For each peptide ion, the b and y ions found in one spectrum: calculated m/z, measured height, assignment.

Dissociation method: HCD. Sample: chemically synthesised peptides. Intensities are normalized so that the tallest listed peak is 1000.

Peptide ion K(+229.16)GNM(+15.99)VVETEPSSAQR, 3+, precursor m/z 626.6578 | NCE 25
175.119 68 y1
323.169 159 y6^2+
338.686 295 b4^2+
388.220 295 b5^2+
437.755 295 b6^2+
502.276 159 b7^2+
529.330 91 b3
552.800 68 b8^2+
617.321 159 b9^2+
645.331 1000 y6
676.365 68 b4
774.374 205 y7
874.502 68 b6
875.422 273 y8
1004.464 432 y9
1103.533 227 y10

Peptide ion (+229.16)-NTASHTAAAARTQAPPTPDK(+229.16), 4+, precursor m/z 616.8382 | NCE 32
294.681 393 y3^2+
370.698 315 b5^2+
376.276 225 y1
421.222 348 b6^2+
442.258 506 y6^2+
445.261 22 b2
456.740 169 b7^2+
491.303 101 y2
492.259 135 b8^2+
504.269 56 b13^3+
516.298 79 b3
527.948 461 b14^3+
560.299 124 b15^3+
563.296 34 b10^2+
588.355 820 y3
603.330 292 b4
621.341 34 y16^3+
626.332 112 b17^3+
670.380 34 y10^2+
689.403 90 y4
705.899 56 y11^2+
740.389 56 b5
741.417 214 y12^2+
755.900 101 b13^2+
776.936 382 y13^2+
786.456 214 y5
791.418 1000 b14^2+
812.454 494 y14^2+
839.945 34 b15^2+
862.978 360 y15^2+
883.509 56 y6
938.995 169 b17^2+

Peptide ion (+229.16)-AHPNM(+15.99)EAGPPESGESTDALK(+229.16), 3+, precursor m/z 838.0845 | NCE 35
301.207 290 b1
325.185 240 b4^2+
376.276 720 y1
398.702 230 b5^2+
438.266 1000 b2
463.224 230 b6^2+
489.360 290 y2
498.742 130 b7^2+
527.253 240 b8^2+
560.397 520 y3
575.779 50 b9^2+
649.362 120 b4
675.424 240 y4
681.851 50 y11^2+
730.378 210 y12^2+
776.472 180 y5
794.407 30 y14^2+
796.397 40 b5
863.504 260 y6
925.440 80 b6
992.546 60 y7
996.477 100 b7
1049.568 190 y8
1053.499 260 b8
1136.600 190 y9
1265.642 50 y10
1362.695 240 y11
1459.748 50 y12
1520.700 90 b13

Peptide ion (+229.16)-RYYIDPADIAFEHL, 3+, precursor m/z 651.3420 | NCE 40
132.102 10 y1
193.639 30 b1^2+
269.161 270 y2
275.171 30 b2^2+
356.703 70 b3^2+
386.271 40 b1
398.203 30 y3
413.245 50 b4^2+
470.758 1000 b5^2+
519.284 40 b6^2+
545.272 20 y4
549.335 10 b2
554.803 40 b7^2+
612.317 830 b8^2+
616.309 20 y5
668.859 130 b9^2+
704.377 110 b10^2+
712.398 30 b3
825.482 40 b4
940.509 170 b5
1223.626 60 b8
1407.747 20 b10